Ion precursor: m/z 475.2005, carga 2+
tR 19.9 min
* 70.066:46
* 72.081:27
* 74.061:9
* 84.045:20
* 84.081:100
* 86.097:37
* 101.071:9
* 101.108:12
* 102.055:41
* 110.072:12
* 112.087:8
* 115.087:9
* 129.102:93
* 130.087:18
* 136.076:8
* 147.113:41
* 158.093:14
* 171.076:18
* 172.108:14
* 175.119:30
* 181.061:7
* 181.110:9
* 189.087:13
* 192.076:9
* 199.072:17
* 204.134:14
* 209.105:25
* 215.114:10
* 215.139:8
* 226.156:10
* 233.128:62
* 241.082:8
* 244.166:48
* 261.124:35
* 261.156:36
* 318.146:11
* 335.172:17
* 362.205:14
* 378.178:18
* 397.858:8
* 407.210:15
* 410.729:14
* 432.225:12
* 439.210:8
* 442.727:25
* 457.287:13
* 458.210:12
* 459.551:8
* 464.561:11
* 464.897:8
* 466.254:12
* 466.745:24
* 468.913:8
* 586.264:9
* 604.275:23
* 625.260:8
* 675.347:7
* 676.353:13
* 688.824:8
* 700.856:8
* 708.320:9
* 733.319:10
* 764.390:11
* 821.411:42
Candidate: ESEEGC(pam)PK - likely, 70%; none of these - long shot, 30%
Labelled peaks: 70.066: imm P, 84.045: imm E-H2O, 84.081: imm K-NH3, 101.108: imm K, 102.055: a1, 129.102: y1-H2O, 130.087: y1-NH3, 147.113: y1, 189.087: a2, 199.072: b2-H2O, 226.156: y2-H2O, 244.166: y2, 458.210: y4-NH3, 586.264: y5-H2O, 604.275: y5, 733.319: y6

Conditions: The sample originates from Homo sapiens. For digestion, trypsin was used. Data were collected with HCD fragmentation on Q Exactive HF.